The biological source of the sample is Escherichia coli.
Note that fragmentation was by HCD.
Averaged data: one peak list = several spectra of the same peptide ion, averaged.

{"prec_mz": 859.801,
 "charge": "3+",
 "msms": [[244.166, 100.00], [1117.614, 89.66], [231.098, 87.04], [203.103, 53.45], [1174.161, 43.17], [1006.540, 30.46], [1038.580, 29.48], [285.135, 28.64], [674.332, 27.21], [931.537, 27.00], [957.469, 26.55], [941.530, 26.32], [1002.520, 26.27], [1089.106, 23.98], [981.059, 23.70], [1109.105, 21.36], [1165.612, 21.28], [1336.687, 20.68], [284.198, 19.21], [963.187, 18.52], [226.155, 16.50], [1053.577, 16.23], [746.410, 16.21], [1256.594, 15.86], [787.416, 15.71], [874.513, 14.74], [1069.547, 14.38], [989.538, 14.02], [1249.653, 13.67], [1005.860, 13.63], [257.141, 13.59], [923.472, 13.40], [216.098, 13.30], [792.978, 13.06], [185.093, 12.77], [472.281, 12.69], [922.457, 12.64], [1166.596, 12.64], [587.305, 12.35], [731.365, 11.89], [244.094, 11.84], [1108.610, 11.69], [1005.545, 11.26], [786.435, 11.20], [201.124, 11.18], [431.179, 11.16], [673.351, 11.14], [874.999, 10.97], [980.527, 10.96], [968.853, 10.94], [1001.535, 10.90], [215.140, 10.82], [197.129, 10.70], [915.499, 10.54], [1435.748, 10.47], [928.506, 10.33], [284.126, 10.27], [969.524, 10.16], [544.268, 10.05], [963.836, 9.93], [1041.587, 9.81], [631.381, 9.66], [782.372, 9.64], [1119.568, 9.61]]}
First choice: TEIGTDVNYGEITRQLIASLQKK (prob. 90%)
Chemical formula: C112H189N31O38
Calculated mass: 2576.3810 Da
Intensity explained: 34%
Source protein: Malate:quinone oxidoreductase (mqo, P33940)
Ions assigned:
- 203.103: a2
- 231.098: b2
- 792.978: y14^2
- 874.513: y15^2
- 931.537: y16^2
- 981.059: y17^2
- 1038.580: y18^2
- 1089.106: y19^2
- 1108.610: y20-H2O^2
- 1109.105: y20-NH3^2
- 1117.614: y20^2
- 1174.161: y21^2